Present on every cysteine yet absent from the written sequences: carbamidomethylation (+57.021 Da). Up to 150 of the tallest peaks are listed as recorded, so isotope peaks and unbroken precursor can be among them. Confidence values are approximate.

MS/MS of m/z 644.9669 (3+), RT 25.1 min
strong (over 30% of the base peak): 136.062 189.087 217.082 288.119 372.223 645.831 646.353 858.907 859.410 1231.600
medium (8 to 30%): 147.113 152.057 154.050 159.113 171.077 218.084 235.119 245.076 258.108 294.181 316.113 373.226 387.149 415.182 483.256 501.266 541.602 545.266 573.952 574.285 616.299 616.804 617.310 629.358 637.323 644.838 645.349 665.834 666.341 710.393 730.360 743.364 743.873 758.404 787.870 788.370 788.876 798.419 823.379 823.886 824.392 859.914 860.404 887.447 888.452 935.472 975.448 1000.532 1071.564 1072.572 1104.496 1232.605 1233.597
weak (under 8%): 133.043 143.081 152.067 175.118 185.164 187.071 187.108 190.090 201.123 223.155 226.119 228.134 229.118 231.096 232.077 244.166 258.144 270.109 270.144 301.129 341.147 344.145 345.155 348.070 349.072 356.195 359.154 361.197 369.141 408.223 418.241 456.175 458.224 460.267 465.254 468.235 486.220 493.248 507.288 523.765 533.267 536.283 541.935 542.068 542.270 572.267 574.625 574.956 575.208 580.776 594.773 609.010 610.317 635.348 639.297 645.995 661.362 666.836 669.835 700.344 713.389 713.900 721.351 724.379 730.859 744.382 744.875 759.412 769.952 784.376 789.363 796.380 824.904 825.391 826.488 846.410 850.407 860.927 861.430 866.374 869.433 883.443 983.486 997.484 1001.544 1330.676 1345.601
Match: SEAADEVCALEEKEPQK (99%)
PTMs: only the fixed ones | Formula: C79H129N21O33S | Backbone bonds with an ion: 14 of 16 | Protein match: Ran-binding protein 3 (RANBP3, Q9H6Z4) | Position in protein: 221-237 | Order taken from the database: S1-E2, P15-Q16
Peak identities:
217.08,b2
189.09,a2
859.41,y15 2+ 13C
858.91,y15 2+
372.22,y3
1231.60,y10
288.12,b3
788.37,y13 2+ 13C
787.87,y13 2+
823.38,y14 2+
887.45,y7
1232.61,y10 13C
859.91,y15 2+ 13C2
1071.56,y9
1000.53,y8
823.89,y14 2+ 13C
245.08,internal DE
387.15,internal EAAD
824.39,y14 2+ 13C2
758.40,y6
616.80,y10 2+ 13C
147.11,y1
616.30,y10 2+
665.83,y11 2+
666.34,y11 2+ 13C
730.36,y12 2+
1072.57,y9 13C
788.88,y13 2+ 13C2
218.08,b2 13C
629.36,y5
483.26,y4-H2O
617.31,y10 2+ 13C2
501.27,y4
888.45,y7 13C
258.11,internal AAD
316.11,internal ADE
415.18,internal ADEV
373.23,y3 13C
190.09,a2 13C
721.35,y12-H2O 2+
226.12,internal PQ
344.15,internal DEV
1330.68,y11
536.28,y9 2+
1001.54,y8 13C
359.15,b4
759.41,y6 13C
869.43,y7-H2O
850.41,y15-NH3 2+
730.86,y12 2+ 13C
143.08,internal AA
639.30,parent-NH3 3+
133.04,Imm-C(cam)
229.12,internal EV
187.07,internal AD
232.08,internal CA
345.16,internal CAL
201.12,internal EV-CO
341.15,b4-H2O
270.11,b3-H2O
456.18,b5-H2O
258.14,y2-NH3

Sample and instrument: The sample material stems from Homo sapiens. Tandem mass spectra were obtained by HCD.